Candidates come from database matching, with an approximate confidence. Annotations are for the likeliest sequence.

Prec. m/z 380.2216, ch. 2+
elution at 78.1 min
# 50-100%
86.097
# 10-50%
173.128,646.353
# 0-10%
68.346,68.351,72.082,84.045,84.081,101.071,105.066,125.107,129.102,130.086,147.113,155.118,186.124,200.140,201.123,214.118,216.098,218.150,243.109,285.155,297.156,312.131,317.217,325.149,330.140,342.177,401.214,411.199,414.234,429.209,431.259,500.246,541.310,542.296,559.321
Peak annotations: 147.113: y1; 218.150: y2; 317.217: y3; 431.259: y4; 559.321: y5; 646.353: y6; 201.123: b2; 542.296: b5; 129.102: y1-H2O; 130.086: y1-NH3; 200.140: y2-H2O; 414.234: y4-NH3; 173.128: a2; 186.124: internal-NV-CO; 214.118: internal-NV; 216.098: internal-SQ; 243.109: internal-QN; 285.155: internal-NVA; 312.131: internal-SQN-H2O; 330.140: internal-SQN; 342.177: internal-QNV; 429.209: internal-SQNV; 72.082: imm V; 84.045: imm Q-NH3; 84.081: imm K-NH3; 86.097: imm L/I; 101.071: imm Q
Possible peptides:
- LSQNVAK - firm
Modifications: none; Elemental formula: C32H58N10O11; Calculated monoisotopic mass: 758.4287 Da; Backbone bonds with an ion: 6 of 6; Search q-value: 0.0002

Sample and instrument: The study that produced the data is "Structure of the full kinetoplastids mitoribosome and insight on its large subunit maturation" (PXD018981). The study covers Leishmania tarentolae and Trypanosoma cruzi cruzi. Peptides were produced with trypsin as the protease. Instrument for these spectra: Q Exactive.